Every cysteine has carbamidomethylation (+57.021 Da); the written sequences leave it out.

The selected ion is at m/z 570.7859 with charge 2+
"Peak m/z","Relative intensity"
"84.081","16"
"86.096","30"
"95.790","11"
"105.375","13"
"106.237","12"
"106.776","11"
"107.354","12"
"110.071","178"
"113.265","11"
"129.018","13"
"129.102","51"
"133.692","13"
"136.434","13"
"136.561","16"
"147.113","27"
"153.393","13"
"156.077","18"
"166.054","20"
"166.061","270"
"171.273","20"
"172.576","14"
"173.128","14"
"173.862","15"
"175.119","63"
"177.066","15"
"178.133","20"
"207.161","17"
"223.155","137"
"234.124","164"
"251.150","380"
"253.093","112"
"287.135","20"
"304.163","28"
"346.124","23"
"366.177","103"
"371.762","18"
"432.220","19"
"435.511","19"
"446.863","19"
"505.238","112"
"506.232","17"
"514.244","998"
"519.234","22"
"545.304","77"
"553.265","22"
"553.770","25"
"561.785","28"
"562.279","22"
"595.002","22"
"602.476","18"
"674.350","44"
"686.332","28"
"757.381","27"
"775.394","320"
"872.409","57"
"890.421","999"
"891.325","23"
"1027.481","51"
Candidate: IHDTELQER, 99%
Mods: none | Formula: C47H77N15O18 | Theoretical neutral mass: 1139.5571 Da | Mass error: +0.1 ppm | Matched intensity: 78% | Bonds covered: 8 of 8 | From protein: Aspartate--tRNA ligase (aspS, A0A2D3NFK7) | Protein positions: 489-497 | Species: Prevotella intermedia | Observed mass: 1139.557 Da
Peak annotations:
y7: 890.421
y8++: 514.244
b2: 251.150
y6: 775.394
imm H: 110.071
a2: 223.155
internal HD: 253.093
y8-H2O++: 505.238
b3: 366.177
y4: 545.304
y1: 175.119
y7-H2O: 872.409
y8: 1027.481
y5: 674.350
imm L/I: 86.096
precursor-H2O++: 561.785
y2: 304.163
y6-H2O: 757.381
internal DTE: 346.124
y2-NH3: 287.135
y3: 432.220

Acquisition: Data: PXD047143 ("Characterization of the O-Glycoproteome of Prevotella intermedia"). The sample is from Prevotella intermedia ATCC 25611 = DSM 20706. Sample conditions: strain: ATCC 25611. The peptides come from proteins digested with trypsin. The spectra were recorded on Orbitrap Fusion Lumos.